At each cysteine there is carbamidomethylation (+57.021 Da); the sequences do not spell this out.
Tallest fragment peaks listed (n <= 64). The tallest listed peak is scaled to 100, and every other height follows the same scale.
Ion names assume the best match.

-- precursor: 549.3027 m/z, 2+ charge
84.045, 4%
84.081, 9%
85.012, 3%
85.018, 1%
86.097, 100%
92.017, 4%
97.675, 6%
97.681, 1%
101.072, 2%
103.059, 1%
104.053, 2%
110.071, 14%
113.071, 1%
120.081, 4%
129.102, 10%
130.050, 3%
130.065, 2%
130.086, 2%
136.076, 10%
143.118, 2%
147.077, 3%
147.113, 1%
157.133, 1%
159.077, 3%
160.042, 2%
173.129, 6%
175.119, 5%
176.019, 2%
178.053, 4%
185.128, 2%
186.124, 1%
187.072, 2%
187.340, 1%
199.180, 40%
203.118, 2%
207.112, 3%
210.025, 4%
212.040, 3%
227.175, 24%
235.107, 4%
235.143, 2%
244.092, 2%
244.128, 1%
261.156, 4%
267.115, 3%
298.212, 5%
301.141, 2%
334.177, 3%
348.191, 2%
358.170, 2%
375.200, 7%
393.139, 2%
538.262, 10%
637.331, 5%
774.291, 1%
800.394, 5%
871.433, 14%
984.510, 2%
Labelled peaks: 147.11: y1 +K, 261.16: y2 +N, 375.20: y3 +N, 538.26: y4 +Y, 637.33: y5 +V, 800.39: y6 +Y, 871.43: y7 +A, 984.51: y8 +L, 227.18: b2 +IL, 298.21: b3 +A, 129.10: y1-H2O, 130.09: y1-NH3, 244.13: y2-NH3, 358.17: y3-NH3, 199.18: a2, 157.13: int LA-CO, 185.13: int LA, 207.11: int AY-CO, 235.11: int AY, 334.18: int AYV, 348.19: int LAY, 84.08: imm(K-NH3), 86.10: imm(L/I), 136.08: imm(Y)
Putative peptide: ILAYVYNNK
Confidence: 99%
Mods: none; Calculated mass: 1096.5917 Da; Mass error: -0.8 ppm; Matched intensity: 73%; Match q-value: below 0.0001; Order taken from the database: none

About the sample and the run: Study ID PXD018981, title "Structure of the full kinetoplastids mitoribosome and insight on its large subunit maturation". Species in the dataset: Leishmania tarentolae and Trypanosoma cruzi cruzi. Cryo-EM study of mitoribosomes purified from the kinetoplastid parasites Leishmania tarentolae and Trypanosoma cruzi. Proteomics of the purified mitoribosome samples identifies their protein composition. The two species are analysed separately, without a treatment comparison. Peptides were generated by digestion with trypsin. The instrument was Q Exactive, and the fragmentation method was HCD.